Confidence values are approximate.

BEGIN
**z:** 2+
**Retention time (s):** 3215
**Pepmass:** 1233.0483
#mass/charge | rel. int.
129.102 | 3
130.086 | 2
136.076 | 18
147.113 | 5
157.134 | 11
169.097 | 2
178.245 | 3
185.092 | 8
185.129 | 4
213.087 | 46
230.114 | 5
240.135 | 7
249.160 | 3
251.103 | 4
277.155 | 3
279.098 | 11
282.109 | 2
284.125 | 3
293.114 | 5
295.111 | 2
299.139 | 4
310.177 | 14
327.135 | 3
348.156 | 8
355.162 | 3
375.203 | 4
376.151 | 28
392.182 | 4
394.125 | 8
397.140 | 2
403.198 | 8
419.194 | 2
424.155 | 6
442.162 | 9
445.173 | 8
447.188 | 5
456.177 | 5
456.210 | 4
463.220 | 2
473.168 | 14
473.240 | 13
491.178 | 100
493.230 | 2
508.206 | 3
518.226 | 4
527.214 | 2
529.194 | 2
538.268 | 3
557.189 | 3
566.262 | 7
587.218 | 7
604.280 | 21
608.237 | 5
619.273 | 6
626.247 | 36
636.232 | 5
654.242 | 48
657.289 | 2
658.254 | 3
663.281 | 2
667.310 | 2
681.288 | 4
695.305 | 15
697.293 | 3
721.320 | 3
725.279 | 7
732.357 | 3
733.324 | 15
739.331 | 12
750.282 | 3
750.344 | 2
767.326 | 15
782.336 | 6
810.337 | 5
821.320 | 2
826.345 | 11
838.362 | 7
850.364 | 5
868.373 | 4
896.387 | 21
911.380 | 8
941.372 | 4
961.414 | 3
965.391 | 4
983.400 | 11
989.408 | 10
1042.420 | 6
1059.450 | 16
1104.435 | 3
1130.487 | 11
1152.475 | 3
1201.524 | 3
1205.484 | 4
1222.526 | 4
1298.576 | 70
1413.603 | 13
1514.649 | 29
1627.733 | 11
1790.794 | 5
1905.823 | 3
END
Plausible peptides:
#1 AIPDYDYITDPAAYYEMYYK, firm, 99%
Formula: C117H157N21O36S
Monoisotopic mass: 2464.0821 Da
Intensity explained: 63%
Backbone bonds with an ion: 16 of 19
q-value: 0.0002
Measured neutral mass: 2464.082 Da
Order taken from the database: A1-I2, P3-Y5
Fragment annotation: 147.113 y1, 310.177 y2, 473.240 y3, 604.280 y4, 733.324 y5, 896.387 y6, 1059.450 y7, 1130.487 y8, 1201.524 y9, 1298.576 y10, 1413.603 y11, 1514.649 y12, 1627.733 y13, 1790.794 y14, 1905.823 y15, 185.129 b2, 838.362 b7, 129.102 y1-H2O, 130.086 y1-NH3, 456.210 y3-NH3, 1042.420 y7-NH3, 657.289 b6-H2O, 157.134 a2, 240.135 int(PAA), 284.125 int(DPA), 355.162 int(DPAA), 376.151 int(PDY), 392.182 int(DYI), 394.125 int(DYD), 403.198 int(PAAY), 424.155 int(YEM), 442.162 int(YDY), 456.177 int(YYE), 491.178 int(PDYD), 493.230 int(DYIT), 527.214 int(AYYE), 557.189 int(DYDY), 566.262 int(PAAYY), 587.218 int(YYEM), 654.242 int(PDYDY), 695.305 int(PAAYYE), 767.326 int(PDYDYI), 136.076 imm. Y

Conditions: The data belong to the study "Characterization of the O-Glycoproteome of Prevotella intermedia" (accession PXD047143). The sample was sourced from Prevotella intermedia ATCC 25611 = DSM 20706. Conditions of this sample: strain: ATCC 25611. Digestion was done with trypsin. Recorded on Orbitrap Fusion Lumos.